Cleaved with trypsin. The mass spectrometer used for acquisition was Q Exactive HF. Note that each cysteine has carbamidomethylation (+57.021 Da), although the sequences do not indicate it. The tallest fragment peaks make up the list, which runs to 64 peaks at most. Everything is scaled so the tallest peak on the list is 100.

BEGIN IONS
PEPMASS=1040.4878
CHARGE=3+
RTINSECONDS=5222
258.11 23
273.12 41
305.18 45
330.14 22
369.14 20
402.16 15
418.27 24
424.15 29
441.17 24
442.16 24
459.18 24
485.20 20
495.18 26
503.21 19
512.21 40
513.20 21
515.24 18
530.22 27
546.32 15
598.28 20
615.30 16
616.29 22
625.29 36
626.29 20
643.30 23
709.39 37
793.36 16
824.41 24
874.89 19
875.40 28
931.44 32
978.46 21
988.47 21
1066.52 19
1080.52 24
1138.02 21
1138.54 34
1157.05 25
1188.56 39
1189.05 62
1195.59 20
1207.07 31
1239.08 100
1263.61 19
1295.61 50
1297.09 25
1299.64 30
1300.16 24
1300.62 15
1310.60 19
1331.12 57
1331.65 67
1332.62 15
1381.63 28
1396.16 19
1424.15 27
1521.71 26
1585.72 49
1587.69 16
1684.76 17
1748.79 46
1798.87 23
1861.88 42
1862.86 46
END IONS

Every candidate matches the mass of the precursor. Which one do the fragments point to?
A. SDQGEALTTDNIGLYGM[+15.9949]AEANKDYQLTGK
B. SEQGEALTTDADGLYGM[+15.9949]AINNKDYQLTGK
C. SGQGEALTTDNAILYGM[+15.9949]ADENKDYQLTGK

Option C. Compare the matched b and y ions: 5 for A, 6 for B and 26 for C.

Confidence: 99%
Assigned peaks: [(258.11, "internal-GEA"), (273.12, "b3+"), (305.18, "y3+"), (330.14, "b4+"), (402.16, "internal-TDNA"), (418.27, "y4+"), (441.17, "b5-H2O+"), (442.16, "b5-NH3+"), (459.18, "b5+"), (512.21, "b6-H2O+"), (513.20, "b6-NH3+"), (530.22, "b6+"), (546.32, "y5+"), (625.29, "b7-H2O+"), (626.29, "b7-NH3+"), (643.30, "b7+"), (709.39, "y6+"), (793.36, "y14++"), (824.41, "y7+"), (874.89, "y15++"), (931.44, "y16++"), (1080.52, "y19++"), (1138.02, "y20++"), (1188.56, "y21++"), (1189.05, "y21++ 13C"), (1195.59, "y10+"), (1207.07, "y22-CH4SO++"), (1239.08, "y22++"), (1263.61, "y23-CH4SO++"), (1295.61, "y23++"), (1310.60, "y11+"), (1331.12, "y24++"), (1381.63, "y12+"), (1424.15, "y26++"), (1521.71, "y14-CH4SO+"), (1585.72, "y14+"), (1684.76, "y15-CH4SO+"), (1748.79, "y15+"), (1861.88, "y16+")]